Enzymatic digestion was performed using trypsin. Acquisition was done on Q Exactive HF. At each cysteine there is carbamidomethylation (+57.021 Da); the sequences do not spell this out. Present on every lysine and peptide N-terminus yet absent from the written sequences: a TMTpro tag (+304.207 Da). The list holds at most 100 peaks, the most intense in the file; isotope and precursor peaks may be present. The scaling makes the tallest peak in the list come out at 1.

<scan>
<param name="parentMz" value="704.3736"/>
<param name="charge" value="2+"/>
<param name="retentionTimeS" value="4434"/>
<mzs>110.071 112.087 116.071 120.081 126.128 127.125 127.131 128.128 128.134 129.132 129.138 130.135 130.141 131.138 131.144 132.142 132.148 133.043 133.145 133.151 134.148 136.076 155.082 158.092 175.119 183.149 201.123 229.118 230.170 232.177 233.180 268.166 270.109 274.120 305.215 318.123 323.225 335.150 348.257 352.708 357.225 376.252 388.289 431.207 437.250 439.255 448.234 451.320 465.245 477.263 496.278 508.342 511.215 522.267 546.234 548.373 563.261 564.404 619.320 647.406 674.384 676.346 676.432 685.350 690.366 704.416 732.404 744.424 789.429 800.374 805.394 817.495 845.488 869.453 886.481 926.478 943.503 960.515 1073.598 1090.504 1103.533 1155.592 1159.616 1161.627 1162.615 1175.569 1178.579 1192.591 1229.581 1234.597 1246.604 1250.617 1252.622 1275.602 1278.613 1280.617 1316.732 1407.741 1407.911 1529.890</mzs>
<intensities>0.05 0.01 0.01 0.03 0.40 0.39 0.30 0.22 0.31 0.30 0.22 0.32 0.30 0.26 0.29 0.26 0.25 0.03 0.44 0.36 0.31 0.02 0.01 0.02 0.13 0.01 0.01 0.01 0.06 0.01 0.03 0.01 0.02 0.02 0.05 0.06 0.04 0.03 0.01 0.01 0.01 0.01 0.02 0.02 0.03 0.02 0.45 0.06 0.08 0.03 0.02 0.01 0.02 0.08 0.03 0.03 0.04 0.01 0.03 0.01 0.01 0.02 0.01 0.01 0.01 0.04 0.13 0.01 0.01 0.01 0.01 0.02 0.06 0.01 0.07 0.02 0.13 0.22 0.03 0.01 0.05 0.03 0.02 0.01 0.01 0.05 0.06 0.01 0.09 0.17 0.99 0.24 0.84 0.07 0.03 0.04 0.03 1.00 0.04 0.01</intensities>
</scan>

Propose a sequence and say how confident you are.
1. CGPLIDLCR (99%)

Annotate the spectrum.
112.09 is immonium R-NH3, 126.13 is reporter, 127.13 is reporter, 127.13 is reporter, 128.13 is reporter, 128.13 is reporter, 129.13 is reporter, 129.14 is reporter, 130.14 is reporter, 130.14 is reporter, 131.14 is reporter, 131.14 is reporter, 132.14 is reporter, 132.15 is reporter, 133.04 is immonium C(cam), 133.15 is reporter, 133.15 is reporter, 134.15 is reporter, 158.09 is y1-NH3, 175.12 is y1, 268.17 is int. GPL, 305.22 is tag ion, 318.12 is y2-NH3, 335.15 is y2, 431.21 is y3-NH3, 437.25 is a1, 439.26 is int. PLID, 448.23 is y3, 465.25 is b1, 522.27 is b2, 546.23 is y4-NH3, 563.26 is y4, 619.32 is b3, 676.35 is y5, 732.40 is b4, 789.43 is y6, 817.50 is a5, 845.49 is b5, 869.45 is y7-NH3, 886.48 is y7, 926.48 is y8-NH3, 943.50 is y8, 960.52 is b6, 1073.60 is b7, 1407.74 is precursor

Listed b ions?
b1, b2, b3, b4, b5, b6 and b7.